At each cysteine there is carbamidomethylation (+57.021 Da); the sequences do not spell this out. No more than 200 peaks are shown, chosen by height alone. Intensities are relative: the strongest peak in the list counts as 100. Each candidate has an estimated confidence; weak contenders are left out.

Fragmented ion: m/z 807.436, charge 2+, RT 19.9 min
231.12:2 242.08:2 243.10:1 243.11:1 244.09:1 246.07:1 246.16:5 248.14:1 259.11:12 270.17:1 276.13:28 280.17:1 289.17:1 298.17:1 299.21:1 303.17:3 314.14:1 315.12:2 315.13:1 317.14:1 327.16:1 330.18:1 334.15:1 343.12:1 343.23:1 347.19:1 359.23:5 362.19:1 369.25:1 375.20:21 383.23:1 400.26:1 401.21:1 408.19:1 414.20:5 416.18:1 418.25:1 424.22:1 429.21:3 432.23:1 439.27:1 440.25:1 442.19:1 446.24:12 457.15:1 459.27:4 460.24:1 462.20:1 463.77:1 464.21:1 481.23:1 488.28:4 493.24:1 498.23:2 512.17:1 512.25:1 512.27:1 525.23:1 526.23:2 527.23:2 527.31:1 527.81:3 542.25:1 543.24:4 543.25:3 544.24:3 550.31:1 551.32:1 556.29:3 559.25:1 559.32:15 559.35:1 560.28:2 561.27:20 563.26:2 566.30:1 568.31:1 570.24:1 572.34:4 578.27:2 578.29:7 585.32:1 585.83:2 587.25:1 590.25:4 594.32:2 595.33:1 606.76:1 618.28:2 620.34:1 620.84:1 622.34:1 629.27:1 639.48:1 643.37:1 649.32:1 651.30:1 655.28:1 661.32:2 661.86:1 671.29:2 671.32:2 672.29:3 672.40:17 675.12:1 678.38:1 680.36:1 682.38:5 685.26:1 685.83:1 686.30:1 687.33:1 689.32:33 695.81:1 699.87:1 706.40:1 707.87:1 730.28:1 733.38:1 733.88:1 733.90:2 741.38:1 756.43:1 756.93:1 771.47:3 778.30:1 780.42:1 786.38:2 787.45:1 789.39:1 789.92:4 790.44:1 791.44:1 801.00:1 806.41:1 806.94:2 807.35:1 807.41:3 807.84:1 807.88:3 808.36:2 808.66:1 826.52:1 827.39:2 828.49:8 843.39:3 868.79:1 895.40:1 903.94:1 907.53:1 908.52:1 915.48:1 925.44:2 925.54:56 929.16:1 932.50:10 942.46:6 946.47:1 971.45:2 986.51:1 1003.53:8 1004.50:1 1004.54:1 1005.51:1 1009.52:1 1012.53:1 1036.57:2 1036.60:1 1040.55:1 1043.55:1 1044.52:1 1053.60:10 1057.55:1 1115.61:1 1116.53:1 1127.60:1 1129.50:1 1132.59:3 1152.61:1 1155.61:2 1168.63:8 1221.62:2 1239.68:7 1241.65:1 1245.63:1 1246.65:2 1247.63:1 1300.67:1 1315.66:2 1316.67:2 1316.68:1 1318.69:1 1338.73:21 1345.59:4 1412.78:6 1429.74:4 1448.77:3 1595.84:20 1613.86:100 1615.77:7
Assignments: 1613.86 (p), 925.54 (y9), 689.32 (b6), 276.13 (b2), 1338.73 (y13), 375.20 (b3), 561.27 (b5), 672.40 (y6), 559.32 (y5), 259.11 (b2-NH3), 446.24 (b4), 1053.60 (y10), 1168.63 (y11), 828.49 (y8), 1239.68 (y12), 942.46 (b9), 359.23 (y3), 414.20 (internal-QVAD), 246.16 (y2), 488.28 (y4), 672.29 (b6-NH3), 429.21 (b4-NH3), 843.39 (b8), 771.47 (y7), 543.25 (b5-H2O), 1448.77 (y14-H2O), 671.32 (b6-H2O), 661.32 (a6), 925.44 (b9-NH3), 1036.57 (y10-NH3), 733.90 (y14++), 786.38 (b7), 315.13 (internal-ADQ), 620.34 (y12++), 620.84 (y12++ isotope), 907.53 (y9-H2O), 908.52 (y9-NH3), 244.09 (internal-DQ), 527.31 (y10++)
Interpretation: FQVADQPGVIAEIAR (0.99)
Modifications: none
Theoretical neutral mass: 1612.8573 Da
Explained intensity: 63%
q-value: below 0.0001
Protein's organism: Akkermansia muciniphila
Further peaks fit a co-eluting peptide: ALLANQACSLILNGR (2+), giving 369.25 (b4), 459.27 (y4), 932.50 (y8), 1003.53 (y9), 1155.61 (b11), 1245.63 (y11), 1316.67 (y12), 1429.74 (y13)

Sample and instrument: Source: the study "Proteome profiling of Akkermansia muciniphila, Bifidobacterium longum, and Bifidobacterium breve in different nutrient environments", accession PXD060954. The biological source of the sample is Akkermansia muciniphila ATCC BAA-835. Experimental condition: strain: ATCC BAA-835; treatment: monoculture; medium: BHI base medium; material: cell pellet; time: 24 h. Proteins were cut into peptides with trypsin. Spectra from timsTOF Pro.